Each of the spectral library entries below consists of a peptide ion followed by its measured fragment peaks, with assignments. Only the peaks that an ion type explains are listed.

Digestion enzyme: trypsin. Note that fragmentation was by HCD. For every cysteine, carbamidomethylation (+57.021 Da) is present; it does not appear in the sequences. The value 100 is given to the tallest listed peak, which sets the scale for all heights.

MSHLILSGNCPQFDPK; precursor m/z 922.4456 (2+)
129.102 26 y(1)-H2O
147.113 24 y(1)
223.156 14 int(HL-CO)
226.118 20 int(PQ)
226.155 18 y(2)-H2O
244.165 61 y(2)
251.151 22 int(HL)
338.129 30 b(3)-H2O
356.140 100 b(3)
364.236 17 int(HLI)
441.228 21 a(4)
469.223 80 b(4)
582.310 35 b(5)
731.369 37 y(6)
1062.467 27 y(9)
1149.499 27 y(10)
Confidence: 99%

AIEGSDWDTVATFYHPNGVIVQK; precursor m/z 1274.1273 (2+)
185.129 19 b(2)
228.135 12 int(VQ)
257.162 10 y(2)-H2O
258.145 15 y(2)-NH3
275.172 14 y(2)
374.240 29 y(3)
389.130 12 int(EGSD)
487.323 24 y(4)
573.255 25 b(6)
580.350 11 int(PNGVIV)
854.507 100 y(8)
991.576 24 y(9)
1154.634 14 y(10)
1265.620 17 p-NH3++
1301.691 25 y(11)
1402.753 36 y(12)
1473.780 58 y(13)
1572.851 18 y(14)
1673.890 22 y(15)
1788.933 24 y(16)
Confidence: 99%

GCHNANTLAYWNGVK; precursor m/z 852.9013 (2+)
129.103 34 y(1)-H2O
130.087 34 y(1)-NH3
136.076 40 imm. Y
147.113 68 y(1)
159.092 67 imm. W
252.109 74 int(HN)
303.203 65 y(3)
337.108 37 b(3)-H2O
355.119 100 b(3)
400.221 34 y(4)-NH3
417.246 85 y(4)
469.162 77 b(4)
540.199 64 b(5)
603.327 95 y(5)
744.374 68 y(13)++
766.390 72 y(6)
844.391 35 p-NH3++
868.376 28 b(8)
939.413 47 b(9)
950.511 38 y(8)
1051.559 36 y(9)
1102.476 46 b(10)
1165.602 65 y(10)
1236.639 71 y(11)
1350.682 72 y(12)
Confidence: 99%

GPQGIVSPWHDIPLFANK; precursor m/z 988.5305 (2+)
147.113 27 y(1)
211.144 17 int(IP)
226.119 38 int(PQ)
261.156 42 y(2)
283.142 23 b(3)
332.193 39 y(3)
340.161 41 b(4)
358.214 16 int(PLF)
425.251 68 a(5)
453.246 28 b(5)
479.261 35 y(4)
536.227 20 int(PWHD)
639.347 16 b(7)
649.311 17 int(PWHDI)
689.399 100 y(6)
802.485 23 y(7)
1054.571 22 y(9)
1174.564 29 b(11)
1287.646 40 b(12)
1337.710 37 y(11)
1338.705 45 y(11) iso1
1424.737 48 y(12)
1523.814 34 y(13)
Confidence: 99%

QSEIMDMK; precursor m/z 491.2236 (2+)
84.045 27 imm. E-H2O
84.082 26 imm. K-NH3
86.097 100 imm. L/I
101.072 20 a(1)
102.056 22 imm. E
104.053 19 imm. M
129.103 32 y(1)-H2O
130.087 20 y(1)-NH3
147.113 36 y(1)
199.072 10 b(2)-NH3
278.154 42 y(2)
393.181 11 y(3)
524.222 18 y(4)
686.281 14 b(6)-H2O
Confidence: 99%